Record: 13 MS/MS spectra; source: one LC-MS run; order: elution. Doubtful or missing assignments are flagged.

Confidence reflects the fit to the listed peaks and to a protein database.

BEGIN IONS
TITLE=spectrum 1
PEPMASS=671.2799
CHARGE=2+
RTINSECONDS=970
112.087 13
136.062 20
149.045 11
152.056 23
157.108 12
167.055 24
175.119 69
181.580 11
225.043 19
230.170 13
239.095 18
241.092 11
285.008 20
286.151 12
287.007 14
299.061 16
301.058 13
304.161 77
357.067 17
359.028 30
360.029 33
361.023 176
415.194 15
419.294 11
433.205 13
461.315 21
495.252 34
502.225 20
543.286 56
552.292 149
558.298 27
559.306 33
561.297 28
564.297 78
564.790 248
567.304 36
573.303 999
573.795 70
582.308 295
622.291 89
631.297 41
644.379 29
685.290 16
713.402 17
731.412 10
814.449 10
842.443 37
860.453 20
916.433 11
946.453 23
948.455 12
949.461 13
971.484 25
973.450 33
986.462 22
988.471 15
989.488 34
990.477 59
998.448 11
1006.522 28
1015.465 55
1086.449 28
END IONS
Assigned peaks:
ion	m/z
y1	175.119
y2	304.161
y3	433.205
b1	461.315
y1-H2O	157.108
y2-H2O	286.151
y3-H2O	415.194
y4-H3PO4	502.225
b3-H3PO4	644.379
parent-H3PO4++	622.291
immonium R-NH3	112.087
Possible sequences: {"[+304.2071]-RNS[+79.9663]S[+79.9663]EER": "probable"}
Backbone bonds with an ion: 4 of 6
Protein match: Cytokine-like nuclear factor N-PAC (Glyr1, Q922P9)
Position in protein: 111-117
Protein's organism: Mus musculus

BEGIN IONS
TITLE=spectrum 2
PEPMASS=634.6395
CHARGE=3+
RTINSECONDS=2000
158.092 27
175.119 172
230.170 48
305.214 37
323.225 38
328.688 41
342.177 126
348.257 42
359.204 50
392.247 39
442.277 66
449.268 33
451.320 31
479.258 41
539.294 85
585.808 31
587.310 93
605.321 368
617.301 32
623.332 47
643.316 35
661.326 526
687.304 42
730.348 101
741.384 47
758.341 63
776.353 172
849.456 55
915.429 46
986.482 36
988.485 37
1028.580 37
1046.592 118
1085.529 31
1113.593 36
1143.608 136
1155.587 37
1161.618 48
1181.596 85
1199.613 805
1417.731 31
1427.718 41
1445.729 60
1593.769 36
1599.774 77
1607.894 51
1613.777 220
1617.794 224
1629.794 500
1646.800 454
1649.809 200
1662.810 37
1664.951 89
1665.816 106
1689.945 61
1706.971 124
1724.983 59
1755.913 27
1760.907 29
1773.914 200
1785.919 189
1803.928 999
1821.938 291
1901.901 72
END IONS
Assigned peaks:
ion	m/z
y1	175.119
y3	359.204
y7	661.326
y8	776.353
y12	1199.613
b1	392.247
b2	449.268
y1-NH3	158.092
y3-NH3	342.177
y7-H2O	643.316
y8-H2O	758.341
y9-NH3	915.429
y11-NH3	1085.529
y12-H2O	1181.596
b4-H3PO4	605.321
b8-H3PO4	1028.580
b9-H3PO4	1143.608
b13-H3PO4	1445.729
parent	1901.901
internal-PGLRD	539.294
whole tag	305.214
Possible sequences: {"[+304.2071]-SGSS[+79.9663]PGLRDGSGTPSR": "favoured", "[+304.2071]-SGS[+79.9663]SPGLRDGSGTPSR": "outside chance"}
The doubt is over which residue is modified.
Protein match: Serine/arginine repetitive matrix protein 2 (Srrm2, Q8BTI8)
Position in protein: 1397-1412
Protein's organism: Mus musculus

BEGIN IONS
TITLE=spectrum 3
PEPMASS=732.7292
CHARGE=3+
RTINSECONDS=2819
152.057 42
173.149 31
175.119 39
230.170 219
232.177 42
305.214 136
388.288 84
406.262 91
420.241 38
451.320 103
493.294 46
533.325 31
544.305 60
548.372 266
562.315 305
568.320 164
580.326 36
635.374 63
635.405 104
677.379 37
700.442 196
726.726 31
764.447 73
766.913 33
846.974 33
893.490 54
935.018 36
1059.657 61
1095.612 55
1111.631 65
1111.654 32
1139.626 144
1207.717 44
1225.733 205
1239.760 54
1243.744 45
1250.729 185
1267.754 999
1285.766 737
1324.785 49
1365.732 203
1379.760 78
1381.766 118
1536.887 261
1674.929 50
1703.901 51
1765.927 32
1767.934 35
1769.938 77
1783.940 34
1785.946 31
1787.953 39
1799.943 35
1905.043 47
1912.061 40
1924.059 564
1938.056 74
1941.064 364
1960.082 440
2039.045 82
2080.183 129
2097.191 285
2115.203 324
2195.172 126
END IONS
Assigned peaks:
ion	m/z
y1	451.320
y2	548.372
y3	635.405
y4	764.447
y5	893.490
y8	1536.887
b1	406.262
b2	493.294
y10-H3PO4++	846.974
b3-H3PO4	562.315
parent-H2O+++	726.726
whole tag	305.214
Possible sequences: {"[+304.2071]-TSS[+79.9663]PNK[+304.2071]EESPK[+304.2071]": "secure"}
Backbone bonds with an ion: 8 of 10
Protein match: Poly(A) polymerase alpha (Papola, Q61183)
Position in protein: 646-656
Protein's organism: Mus musculus

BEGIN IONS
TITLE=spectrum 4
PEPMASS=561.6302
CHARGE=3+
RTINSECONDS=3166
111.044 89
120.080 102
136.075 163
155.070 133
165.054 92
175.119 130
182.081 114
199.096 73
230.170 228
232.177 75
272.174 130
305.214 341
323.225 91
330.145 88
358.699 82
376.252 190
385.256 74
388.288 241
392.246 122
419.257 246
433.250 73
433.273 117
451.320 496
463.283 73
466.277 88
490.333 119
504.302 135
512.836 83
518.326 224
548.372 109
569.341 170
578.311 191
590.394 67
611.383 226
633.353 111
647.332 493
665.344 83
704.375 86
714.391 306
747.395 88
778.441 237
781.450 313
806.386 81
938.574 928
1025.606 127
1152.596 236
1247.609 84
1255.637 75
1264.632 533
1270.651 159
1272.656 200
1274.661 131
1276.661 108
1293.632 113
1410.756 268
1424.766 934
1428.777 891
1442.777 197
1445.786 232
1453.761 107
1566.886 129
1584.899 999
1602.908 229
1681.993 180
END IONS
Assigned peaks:
ion	m/z
y1	451.320
y5	938.574
b1	392.246
b2	463.283
b3	578.311
y2-NH3	590.394
y6-H3PO4++	504.302
b4-H3PO4	647.332
immonium F	120.080
whole tag	305.214
Possible sequences: {"[+304.2071]-SADS[+79.9663]PSFRK[+304.2071]": "probable"}
Backbone bonds with an ion: 5 of 8
Protein match: Mitogen-activated protein kinase kinase kinase 3 (Map3k3, Q61084)
Position in protein: 234-242
Protein's organism: Mus musculus

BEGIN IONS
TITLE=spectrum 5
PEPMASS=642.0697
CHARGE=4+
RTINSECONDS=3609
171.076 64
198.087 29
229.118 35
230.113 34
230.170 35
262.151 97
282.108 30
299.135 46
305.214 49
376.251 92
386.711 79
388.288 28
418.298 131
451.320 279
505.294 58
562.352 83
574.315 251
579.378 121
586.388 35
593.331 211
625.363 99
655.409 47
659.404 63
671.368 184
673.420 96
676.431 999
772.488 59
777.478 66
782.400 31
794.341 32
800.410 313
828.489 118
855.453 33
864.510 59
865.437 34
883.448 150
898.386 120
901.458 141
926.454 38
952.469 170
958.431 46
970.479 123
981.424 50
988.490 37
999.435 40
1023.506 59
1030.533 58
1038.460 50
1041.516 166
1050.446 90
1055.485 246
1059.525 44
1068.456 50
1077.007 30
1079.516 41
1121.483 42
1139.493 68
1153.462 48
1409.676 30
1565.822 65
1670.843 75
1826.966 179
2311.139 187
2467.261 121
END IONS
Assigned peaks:
ion	m/z
y1	451.320
y2	579.378
y3	676.431
y4	777.478
y5	864.510
b1	376.251
b2	505.294
b5	898.386
b6	999.435
y2-NH3	562.352
y3-NH3	659.404
b3-H3PO4	574.315
b4-H3PO4	671.368
b5-H3PO4	800.410
b6-H3PO4	901.458
b6-H2O	981.424
b7-H3PO4	988.490
b7-H2O	1068.456
b8-H3PO4	1059.525
b8-H2O	1139.493
internal-VE	229.118
internal-TQ	230.113
whole tag	305.214
Possible sequences: {"[+304.2071]-AES[+79.9663]PETSAVESTQSTPQK[+304.2071]": "secure"}
Backbone bonds with an ion: 9 of 17
Protein match: Sister chromatid cohesion protein PDS5 homolog B (Pds5b, Q4VA53)
Position in protein: 1354-1371
Protein's organism: Mus musculus

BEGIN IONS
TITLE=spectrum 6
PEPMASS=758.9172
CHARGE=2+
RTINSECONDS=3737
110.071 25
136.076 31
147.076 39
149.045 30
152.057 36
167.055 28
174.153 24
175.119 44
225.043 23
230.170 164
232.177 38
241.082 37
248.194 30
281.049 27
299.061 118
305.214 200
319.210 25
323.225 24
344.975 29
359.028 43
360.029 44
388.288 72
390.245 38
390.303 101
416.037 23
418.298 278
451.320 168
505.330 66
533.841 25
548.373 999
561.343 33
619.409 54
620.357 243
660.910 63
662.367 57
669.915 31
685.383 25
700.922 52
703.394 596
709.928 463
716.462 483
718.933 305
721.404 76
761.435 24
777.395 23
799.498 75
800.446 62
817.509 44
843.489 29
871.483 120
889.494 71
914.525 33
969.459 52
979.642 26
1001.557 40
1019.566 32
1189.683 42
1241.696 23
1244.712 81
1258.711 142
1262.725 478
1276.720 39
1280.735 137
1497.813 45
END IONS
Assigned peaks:
ion	m/z
y1	451.320
y2	548.373
y3	619.409
y4	716.462
b1	418.298
b2	505.330
b3	620.357
b6	969.459
y5-H3PO4	799.498
y6-H3PO4	914.525
y7-H3PO4	1001.557
b4-H3PO4	703.394
b5-H3PO4	800.446
b6-H3PO4	871.483
a1	390.303
parent-H3PO4++	709.928
whole tag	305.214
Possible sequences: {"[+304.2071]-LSDT[+79.9663]PAPK[+304.2071]": "secure"}
Backbone bonds with an ion: 7 of 7
Protein match: INO80 complex subunit E (Ino80e, A0A0U1RP99)
Position in protein: 183-190
Protein's organism: Mus musculus

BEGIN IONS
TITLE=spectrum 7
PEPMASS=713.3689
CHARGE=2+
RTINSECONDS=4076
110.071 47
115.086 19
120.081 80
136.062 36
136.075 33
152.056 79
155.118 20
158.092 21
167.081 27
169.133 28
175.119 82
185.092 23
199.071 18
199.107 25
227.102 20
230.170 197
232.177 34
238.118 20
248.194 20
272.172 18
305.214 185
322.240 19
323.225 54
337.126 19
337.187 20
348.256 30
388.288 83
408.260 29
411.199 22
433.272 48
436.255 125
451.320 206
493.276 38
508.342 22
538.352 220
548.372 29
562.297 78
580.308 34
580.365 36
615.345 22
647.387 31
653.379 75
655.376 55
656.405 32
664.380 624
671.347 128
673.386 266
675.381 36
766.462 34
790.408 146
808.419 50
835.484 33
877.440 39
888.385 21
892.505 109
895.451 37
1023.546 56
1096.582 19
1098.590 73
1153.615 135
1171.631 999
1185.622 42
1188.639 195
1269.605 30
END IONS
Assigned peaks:
ion	m/z
y1	451.320
y2	538.352
y3	653.379
y4	766.462
b1	436.255
b2	493.276
b5	888.385
y5-H3PO4	835.484
y6-H3PO4	892.505
b3-H3PO4	562.297
b4-H3PO4	675.381
b5-H3PO4	790.408
b6-H3PO4	877.440
a1	408.260
parent-H3PO4++	664.380
whole tag	305.214
Possible sequences: {"[+304.2071]-MGS[+79.9663]LDSK[+304.2071]": "secure"}
Backbone bonds with an ion: 6 of 6
Protein match: Nuclear receptor coactivator 2 (Ncoa2, Q61026)
Position in protein: 577-583
Protein's organism: Mus musculus

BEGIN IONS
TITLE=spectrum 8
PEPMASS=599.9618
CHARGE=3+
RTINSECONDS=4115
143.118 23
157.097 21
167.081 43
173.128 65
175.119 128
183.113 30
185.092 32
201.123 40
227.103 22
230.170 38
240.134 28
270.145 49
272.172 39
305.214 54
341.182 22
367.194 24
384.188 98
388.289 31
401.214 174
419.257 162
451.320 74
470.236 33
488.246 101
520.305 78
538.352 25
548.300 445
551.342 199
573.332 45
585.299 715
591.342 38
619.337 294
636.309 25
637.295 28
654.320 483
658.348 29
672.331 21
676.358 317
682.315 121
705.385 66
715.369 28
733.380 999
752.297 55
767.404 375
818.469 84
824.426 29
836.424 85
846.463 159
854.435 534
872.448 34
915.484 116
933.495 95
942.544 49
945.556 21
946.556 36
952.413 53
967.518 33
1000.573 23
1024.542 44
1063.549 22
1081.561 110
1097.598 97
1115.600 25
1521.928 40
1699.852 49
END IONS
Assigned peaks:
ion	m/z
y1	175.119
y3	401.214
y4	488.246
y5	585.299
y6	752.297
y8	952.413
b1	419.257
b2	548.300
b3	619.337
b4	676.358
b5	733.380
b6	846.463
b7	933.495
y3-NH3	384.188
y4-H2O	470.236
y6-H3PO4	654.320
y7-H3PO4	767.404
y8-H3PO4	854.435
y9-H3PO4	967.518
y10-H3PO4	1024.542
y11-H3PO4	1081.561
b4-H2O	658.348
b5-H2O	715.369
b7-H2O	915.484
b9-H3PO4	1115.600
a2	520.305
a3	591.342
a5	705.385
a6	818.469
internal-PS-CO	157.097
internal-PS-H2O	167.081
internal-LS-CO	173.128
internal-LS-H2O	183.113
internal-PS	185.092
internal-LS	201.123
internal-PE	227.103
whole tag	305.214
Possible sequences: {"[+304.2071]-NEAGGLSLS[+79.9663]PSPER": "secure"}
Backbone bonds with an ion: 12 of 13
Protein match: Scavenger receptor class F member 2 (Scarf2, P59222)
Position in protein: 630-643
Protein's organism: Mus musculus

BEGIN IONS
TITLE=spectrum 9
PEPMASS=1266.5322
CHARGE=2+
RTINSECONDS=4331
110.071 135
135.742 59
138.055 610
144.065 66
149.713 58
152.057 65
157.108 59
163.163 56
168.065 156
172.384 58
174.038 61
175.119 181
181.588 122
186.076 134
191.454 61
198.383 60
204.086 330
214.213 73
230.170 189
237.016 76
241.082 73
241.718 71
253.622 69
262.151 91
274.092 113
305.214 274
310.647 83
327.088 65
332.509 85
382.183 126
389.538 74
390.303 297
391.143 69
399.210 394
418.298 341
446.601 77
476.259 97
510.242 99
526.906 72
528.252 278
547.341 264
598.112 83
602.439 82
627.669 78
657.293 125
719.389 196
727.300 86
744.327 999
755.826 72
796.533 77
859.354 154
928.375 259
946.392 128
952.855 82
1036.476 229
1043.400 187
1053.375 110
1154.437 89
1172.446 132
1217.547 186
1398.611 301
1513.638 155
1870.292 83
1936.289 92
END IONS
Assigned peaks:
ion	m/z
y1	175.119
y2	262.151
y3	399.210
y4	528.252
y5	657.293
y6	744.327
y7	859.354
b1	418.298
b2	547.341
b4	719.389
b7	1036.476
y1-H2O	157.108
y3-NH3	382.183
y4-H2O	510.242
y6-NH3	727.300
y8-H3PO4	928.375
y9-H3PO4	1043.400
y10-H3PO4	1172.446
y12-H3PO4	1398.611
y13-H3PO4	1513.638
a1	390.303
parent-H3PO4++	1217.547
immonium H	110.071
whole tag	305.214
Possible sequences: {"[+304.2071]-LEGDSDDLLEDS[+79.9663]DSEEHSR": "secure"}
Backbone bonds with an ion: 11 of 18
Protein match: Dual E2 ubiquitin-conjugating enzyme/E3 ubiquitin-protein ligase BIRC6 (Birc6, O88738)
Position in protein: 472-490
Protein's organism: Mus musculus

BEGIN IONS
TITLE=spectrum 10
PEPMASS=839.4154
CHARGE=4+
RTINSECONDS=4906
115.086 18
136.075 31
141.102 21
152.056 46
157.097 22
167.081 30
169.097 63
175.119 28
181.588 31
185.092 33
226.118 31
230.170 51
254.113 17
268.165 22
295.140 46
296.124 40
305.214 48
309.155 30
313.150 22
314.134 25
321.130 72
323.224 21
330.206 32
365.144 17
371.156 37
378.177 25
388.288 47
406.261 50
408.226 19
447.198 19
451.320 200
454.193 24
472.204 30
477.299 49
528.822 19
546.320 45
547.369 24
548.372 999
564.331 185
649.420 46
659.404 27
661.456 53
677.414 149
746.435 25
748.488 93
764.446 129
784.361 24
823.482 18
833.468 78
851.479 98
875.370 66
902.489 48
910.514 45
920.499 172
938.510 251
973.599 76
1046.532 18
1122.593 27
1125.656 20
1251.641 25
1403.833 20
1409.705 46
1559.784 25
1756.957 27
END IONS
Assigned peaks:
ion	m/z
y1	451.320
y2	548.372
y3	661.456
y4	748.488
y6	973.599
b1	406.261
b2	477.299
b3	564.331
b4	677.414
b5	764.446
b6	851.479
b7	938.510
b9	1122.593
b10	1251.641
b12	1409.705
y7-H3PO4++	528.822
b3-H2O	546.320
b4-H2O	659.404
b5-H2O	746.435
b6-H2O	833.468
b7-H2O	920.499
b14-H2O	1559.784
a4	649.420
a6	823.482
a7	910.514
internal-PA-CO	141.102
internal-VG	157.097
internal-SP-H2O	167.081
internal-PA	169.097
internal-SP	185.092
internal-PQ	226.118
internal-PAV	268.165
internal-PQS-H2O	295.140
internal-PSE-H2O	296.124
internal-PQS	313.150
internal-PSE	314.134
internal-GSYG	365.144
internal-PSEG	371.156
internal-PSEGT	472.204
immonium Y	136.075
whole tag	305.214
Possible sequences: {"[+304.2071]-TASISSSPSEGTPAVGSYGC[+57.0215]T[+79.9663]PQSLPK[+304.2071]": "probable", "[+304.2071]-TASISSSPSEGTPAVGS[+79.9663]YGC[+57.0215]TPQSLPK[+304.2071]": "outside chance"}
The doubt is over which residue is modified.
Backbone bonds with an ion: 15 of 26
Protein match: La-related protein 1 (Larp1, Q6ZQ58)
Position in protein: 822-848
Protein's organism: Mus musculus

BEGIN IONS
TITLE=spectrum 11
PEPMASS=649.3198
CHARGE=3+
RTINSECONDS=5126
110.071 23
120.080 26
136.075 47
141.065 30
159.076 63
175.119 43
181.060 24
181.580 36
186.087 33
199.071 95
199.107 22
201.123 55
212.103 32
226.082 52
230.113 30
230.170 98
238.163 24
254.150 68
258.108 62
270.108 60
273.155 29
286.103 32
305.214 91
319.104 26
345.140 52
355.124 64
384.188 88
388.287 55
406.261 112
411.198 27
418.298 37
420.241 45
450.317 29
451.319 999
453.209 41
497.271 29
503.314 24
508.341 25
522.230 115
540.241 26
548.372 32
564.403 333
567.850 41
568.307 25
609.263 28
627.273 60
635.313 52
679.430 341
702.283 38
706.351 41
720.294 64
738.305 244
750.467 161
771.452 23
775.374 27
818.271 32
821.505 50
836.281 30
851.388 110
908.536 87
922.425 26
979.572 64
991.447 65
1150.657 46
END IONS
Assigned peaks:
ion	m/z
y1	451.319
y2	564.403
y3	679.430
y4	750.467
y5	821.505
y6	908.536
y7	979.572
b2-H2O	199.071
b3-H2O	286.103
b8-H2O	836.281
internal-TG-H2O	141.065
internal-TG	159.076
internal-GQ	186.087
internal-PT	199.107
internal-ASA-H2O	212.103
internal-ASA	230.113
internal-AAD	258.108
internal-SAAD	345.140
internal-PTGQ	384.188
internal-PTGQI	497.271
internal-PTGQIA	568.307
whole tag	305.214
Possible sequences: {"[+42.0106]-SSSS[+79.9663]PTGQIASAADIK[+304.2071]": "uncertain", "[+42.0106]-SS[+79.9663]SSPTGQIASAADIK[+304.2071]": "outside chance", "[+42.0106]-SSS[+79.9663]SPTGQIASAADIK[+304.2071]": "outside chance", "[+42.0106]-SSSSPT[+79.9663]GQIASAADIK[+304.2071]": "outside chance"}
The doubt is over which residue is modified.

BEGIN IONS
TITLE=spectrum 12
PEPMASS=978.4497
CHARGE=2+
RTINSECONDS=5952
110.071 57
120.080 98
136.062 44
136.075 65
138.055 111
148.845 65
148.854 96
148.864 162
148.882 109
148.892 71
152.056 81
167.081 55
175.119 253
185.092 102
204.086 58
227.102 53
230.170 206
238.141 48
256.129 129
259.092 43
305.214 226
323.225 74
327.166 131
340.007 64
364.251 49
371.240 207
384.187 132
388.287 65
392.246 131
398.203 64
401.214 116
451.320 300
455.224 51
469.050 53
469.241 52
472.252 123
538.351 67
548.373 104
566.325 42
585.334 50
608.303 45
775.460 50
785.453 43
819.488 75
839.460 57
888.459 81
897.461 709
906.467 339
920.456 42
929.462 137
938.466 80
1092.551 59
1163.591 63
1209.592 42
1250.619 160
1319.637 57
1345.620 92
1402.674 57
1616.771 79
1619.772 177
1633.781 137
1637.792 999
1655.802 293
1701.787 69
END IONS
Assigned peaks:
ion	m/z
y1	175.119
y3	401.214
y4	472.252
y5	585.334
y7	785.453
y9	1092.551
y10	1163.591
y11	1250.619
b1	392.246
y3-NH3	384.187
y4-NH3	455.224
y12-H3PO4	1319.637
b3-H3PO4	608.303
a1	364.251
parent-H3PO4++	929.462
immonium F	120.080
whole tag	305.214
Possible sequences: {"[+304.2071]-SM[+15.9949]S[+79.9663]SAFC[+57.0215]SLLAPER": "probable"}
Backbone bonds with an ion: 9 of 13
Protein match: Ras and Rab interactor 1 (Rin1, Q921Q7)
Position in protein: 338-351
Protein's organism: Mus musculus

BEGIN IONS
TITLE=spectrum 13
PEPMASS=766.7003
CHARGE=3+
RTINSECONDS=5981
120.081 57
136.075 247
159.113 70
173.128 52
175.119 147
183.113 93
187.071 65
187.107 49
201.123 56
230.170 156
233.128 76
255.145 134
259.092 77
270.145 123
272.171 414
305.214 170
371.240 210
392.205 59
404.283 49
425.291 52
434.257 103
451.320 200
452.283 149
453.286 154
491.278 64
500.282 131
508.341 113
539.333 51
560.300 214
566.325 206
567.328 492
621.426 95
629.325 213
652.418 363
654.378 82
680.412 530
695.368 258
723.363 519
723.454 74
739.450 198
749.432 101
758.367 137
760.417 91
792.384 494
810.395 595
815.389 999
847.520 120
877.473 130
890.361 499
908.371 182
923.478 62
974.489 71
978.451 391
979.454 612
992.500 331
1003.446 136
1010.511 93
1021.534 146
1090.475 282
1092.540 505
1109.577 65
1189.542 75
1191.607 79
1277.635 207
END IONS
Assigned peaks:
ion	m/z
y1	175.119
y2	272.171
y3	371.240
y4	500.282
y5	629.325
y6	758.367
y7	815.389
y8	978.451
y11	1277.635
b1	434.257
b2	491.278
b5	908.371
y2-NH3	255.145
b3-H3PO4	560.300
b4-H3PO4	723.363
b5-H3PO4	810.395
b5-H2O	890.361
b6-H3PO4	923.478
b6-H2O	1003.446
b7-H3PO4	1010.511
b7-H2O	1090.475
b8-H3PO4	1109.577
b8-H2O	1189.542
internal-SV-CO	159.113
internal-SI-CO	173.128
internal-SI-H2O	183.113
internal-GE	187.071
internal-SV	187.107
internal-SI	201.123
internal-EE	259.092
immonium Y	136.075
whole tag	305.214
Possible sequences: {"[+304.2071]-EGS[+79.9663]YSISVLYGEEEVPR": "secure"}
Backbone bonds with an ion: 12 of 16
Protein match: Filamin-A (Flna, Q8BTM8)
Position in protein: 1516-1532
Protein's organism: Mus musculus

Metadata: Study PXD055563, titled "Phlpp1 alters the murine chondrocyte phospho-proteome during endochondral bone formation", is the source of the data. Sample organism: Mus musculus. Conditions of this sample: material: chondrocytes; extract: phosphopeptide enriched (Fe-NTA); fraction: 10. Proteins were proteolysed with trypsin. Measurements were performed with Orbitrap Fusion Lumos as the instrument.